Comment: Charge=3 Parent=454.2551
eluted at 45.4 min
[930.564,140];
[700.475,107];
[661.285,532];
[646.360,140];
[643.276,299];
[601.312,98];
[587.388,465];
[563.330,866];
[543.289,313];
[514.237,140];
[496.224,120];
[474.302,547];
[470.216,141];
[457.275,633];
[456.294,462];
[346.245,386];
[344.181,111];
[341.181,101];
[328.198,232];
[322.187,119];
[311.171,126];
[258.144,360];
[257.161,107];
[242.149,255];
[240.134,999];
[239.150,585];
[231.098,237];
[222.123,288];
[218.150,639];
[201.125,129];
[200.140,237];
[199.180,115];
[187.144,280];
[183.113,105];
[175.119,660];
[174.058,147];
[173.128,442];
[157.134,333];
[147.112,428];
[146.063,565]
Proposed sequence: (ac)-MEKTELIQKAK (confidence 99%)
Chemical formula: C59H105N15O19S | Calculated monoisotopic mass: 1359.7432 Da | Mass error: +0.2 ppm | Intensity explained: 48% | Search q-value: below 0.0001 | Stretches of unproven order: E2-K3, T4-E5
Fragment assignments: y1 +K (147.112), y2 +A (218.150), y3 +K (346.245), y4 +Q (474.302), y5 +I (587.388), y6 +L (700.475), y8 +TE (930.564), b1 +(ac)-M (174.058), b5 (661.285), y2-H2O (200.140), y2-NH3 (201.125), y4-H2O (456.294), y4-NH3 (457.275), b4-H2O (514.237), b5-H2O (643.276), a1 (146.063), int(QKA) (328.198), int(TEL) (344.181)

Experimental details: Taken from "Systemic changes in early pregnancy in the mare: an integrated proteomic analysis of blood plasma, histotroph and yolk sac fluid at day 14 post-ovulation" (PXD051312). The sample comes from Equus caballus. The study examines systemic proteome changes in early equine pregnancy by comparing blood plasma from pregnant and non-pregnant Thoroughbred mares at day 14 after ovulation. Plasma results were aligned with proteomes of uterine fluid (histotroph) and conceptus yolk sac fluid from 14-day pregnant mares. Digestion protease: trypsin. The method of fragmentation was HCD.